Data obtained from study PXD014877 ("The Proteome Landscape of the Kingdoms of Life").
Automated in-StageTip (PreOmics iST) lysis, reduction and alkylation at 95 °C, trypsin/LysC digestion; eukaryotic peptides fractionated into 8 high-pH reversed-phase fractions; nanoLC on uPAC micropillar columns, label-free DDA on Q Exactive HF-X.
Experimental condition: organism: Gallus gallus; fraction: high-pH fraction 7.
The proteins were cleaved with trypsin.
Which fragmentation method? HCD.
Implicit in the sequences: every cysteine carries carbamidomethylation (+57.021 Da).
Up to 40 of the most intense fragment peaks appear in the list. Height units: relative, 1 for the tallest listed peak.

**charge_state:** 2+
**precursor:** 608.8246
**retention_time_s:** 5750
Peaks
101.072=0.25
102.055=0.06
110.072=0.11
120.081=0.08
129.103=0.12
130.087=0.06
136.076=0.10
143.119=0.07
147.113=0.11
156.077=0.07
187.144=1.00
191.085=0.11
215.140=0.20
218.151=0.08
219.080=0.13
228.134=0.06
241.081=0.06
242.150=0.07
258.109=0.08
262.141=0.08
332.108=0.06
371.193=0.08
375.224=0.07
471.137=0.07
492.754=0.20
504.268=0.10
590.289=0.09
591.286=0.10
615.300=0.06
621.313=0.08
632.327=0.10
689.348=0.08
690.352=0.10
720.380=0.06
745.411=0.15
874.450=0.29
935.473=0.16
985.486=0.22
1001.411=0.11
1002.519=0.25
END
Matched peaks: y1 +K at 147.113; y2 +D at 262.141; y3 +L at 375.224; y4 +E at 504.268; y5 +Q at 632.327; y6 +L at 745.411; y7 +E at 874.450; y8 +Q at 1002.519; b2 +TL at 215.140; y1-H2O at 129.103; y1-NH3 at 130.087; y5-NH3 at 615.300; y8-NH3 at 985.486; y8-H2O^2 at 492.754; a2 at 187.144; int. LQ at 242.150; int. QE at 258.109; int. LQE at 371.193; imm Q at 101.072; imm E at 102.055
Best hit: TLQELQELDK [99%]
Molecular formula: C52H89N13O20; Error: -0.0 ppm; Matched intensity: 66%; Protein: Rho GDP dissociation inhibitor beta (ARHGDIB, F1NLT8); Position in protein: 30-39